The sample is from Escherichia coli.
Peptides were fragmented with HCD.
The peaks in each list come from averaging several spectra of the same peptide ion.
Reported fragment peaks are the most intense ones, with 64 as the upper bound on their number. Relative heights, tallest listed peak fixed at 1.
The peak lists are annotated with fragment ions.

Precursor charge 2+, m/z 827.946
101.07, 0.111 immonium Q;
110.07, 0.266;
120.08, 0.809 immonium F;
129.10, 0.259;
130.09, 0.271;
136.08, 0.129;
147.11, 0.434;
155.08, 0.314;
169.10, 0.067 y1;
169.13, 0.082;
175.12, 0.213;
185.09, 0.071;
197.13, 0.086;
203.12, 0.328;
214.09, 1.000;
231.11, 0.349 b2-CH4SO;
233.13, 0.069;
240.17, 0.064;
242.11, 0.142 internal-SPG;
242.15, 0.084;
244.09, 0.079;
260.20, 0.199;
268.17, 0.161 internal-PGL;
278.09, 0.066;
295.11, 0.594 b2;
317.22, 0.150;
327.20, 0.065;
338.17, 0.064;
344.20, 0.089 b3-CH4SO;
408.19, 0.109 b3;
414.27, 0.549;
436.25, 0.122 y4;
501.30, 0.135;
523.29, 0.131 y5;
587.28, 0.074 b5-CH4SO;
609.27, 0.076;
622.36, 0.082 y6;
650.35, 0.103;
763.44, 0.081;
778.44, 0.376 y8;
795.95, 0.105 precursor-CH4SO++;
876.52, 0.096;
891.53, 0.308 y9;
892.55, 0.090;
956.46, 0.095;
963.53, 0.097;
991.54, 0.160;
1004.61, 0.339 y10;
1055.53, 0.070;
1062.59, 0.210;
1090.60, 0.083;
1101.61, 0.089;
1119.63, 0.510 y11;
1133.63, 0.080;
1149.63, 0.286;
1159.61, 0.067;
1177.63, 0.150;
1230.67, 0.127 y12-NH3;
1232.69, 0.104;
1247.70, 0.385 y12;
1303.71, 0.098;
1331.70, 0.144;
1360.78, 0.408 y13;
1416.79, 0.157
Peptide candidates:
1. FM[Oxidation]LQDLLGVVSPGLK + a sodium ion in place of a proton (+21.982 Da) (site open)	0.99
From protein: Peptide transporter CstA (cstA, P15078)
Species: Escherichia coli